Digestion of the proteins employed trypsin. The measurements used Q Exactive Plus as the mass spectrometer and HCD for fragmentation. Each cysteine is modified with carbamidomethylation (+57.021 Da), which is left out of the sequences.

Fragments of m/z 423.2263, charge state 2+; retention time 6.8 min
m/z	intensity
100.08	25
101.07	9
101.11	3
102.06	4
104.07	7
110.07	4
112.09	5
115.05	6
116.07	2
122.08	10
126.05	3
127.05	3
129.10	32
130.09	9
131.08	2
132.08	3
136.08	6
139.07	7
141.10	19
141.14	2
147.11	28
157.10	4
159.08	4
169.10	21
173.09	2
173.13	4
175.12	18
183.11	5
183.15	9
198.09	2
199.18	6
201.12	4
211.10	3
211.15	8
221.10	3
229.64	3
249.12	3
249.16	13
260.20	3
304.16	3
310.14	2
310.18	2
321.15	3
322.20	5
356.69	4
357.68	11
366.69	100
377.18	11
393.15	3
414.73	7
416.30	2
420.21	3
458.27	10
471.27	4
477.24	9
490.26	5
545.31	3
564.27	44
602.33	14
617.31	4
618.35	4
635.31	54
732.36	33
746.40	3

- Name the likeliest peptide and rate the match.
    IPASSSQR (firm)

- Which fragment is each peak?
  101.07 (imm(Q)); 112.09 (imm(R-NH3)); 131.08 (internal-AS-CO); 141.10 (internal-PA-CO); 159.08 (internal-AS); 169.10 (internal-PA); 175.12 (y1); 183.15 (a2); 211.15 (b2); 357.68 (y7-H2O++); 366.69 (y7++); 477.24 (y4); 564.27 (y5); 635.31 (y6); 732.36 (y7)

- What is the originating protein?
  Mandelate racemase/muconate lactonizing enzyme C-terminal domain-containing protein (AXG93_723s1220, A0A176VBP3), residues 641 to 648.

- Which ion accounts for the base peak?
  At m/z 366.69: y7++, corresponding to the last 7 residues (PASSSQR), charge 2+.